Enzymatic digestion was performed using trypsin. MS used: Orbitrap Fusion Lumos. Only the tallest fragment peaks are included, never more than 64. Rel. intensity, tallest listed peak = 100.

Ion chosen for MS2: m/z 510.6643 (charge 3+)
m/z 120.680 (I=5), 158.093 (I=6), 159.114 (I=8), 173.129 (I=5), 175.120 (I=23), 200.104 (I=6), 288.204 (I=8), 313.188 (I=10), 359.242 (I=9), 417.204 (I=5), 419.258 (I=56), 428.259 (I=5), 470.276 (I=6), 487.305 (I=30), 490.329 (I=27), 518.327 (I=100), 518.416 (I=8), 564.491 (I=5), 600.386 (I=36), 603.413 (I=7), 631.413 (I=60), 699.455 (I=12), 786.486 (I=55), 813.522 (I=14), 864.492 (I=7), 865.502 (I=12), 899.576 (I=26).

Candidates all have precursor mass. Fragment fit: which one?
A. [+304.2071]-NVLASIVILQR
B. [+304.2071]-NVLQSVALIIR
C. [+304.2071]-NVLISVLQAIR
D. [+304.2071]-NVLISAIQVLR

Best fit: C
Matching the b and y ions to the spectrum gives 5 for A, 6 for B, 11 for C and 8 for D.

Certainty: 0.99
Annotated peaks: 175.12 y1 +R; 288.20 y2 +I; 359.24 y3 +A; 487.31 y4 +Q; 600.39 y5 +L; 699.46 y6 +V; 786.49 y7 +S; 899.58 y8 +I; 419.26 b1 +[+304.2071]-N; 518.33 b2 +V; 631.41 b3 +L; 158.09 y1-NH3; 470.28 y4-NH3; 813.52 b5-H2O; 490.33 a2; 603.41 a3; 200.10 internal-QA; 313.19 internal-LQA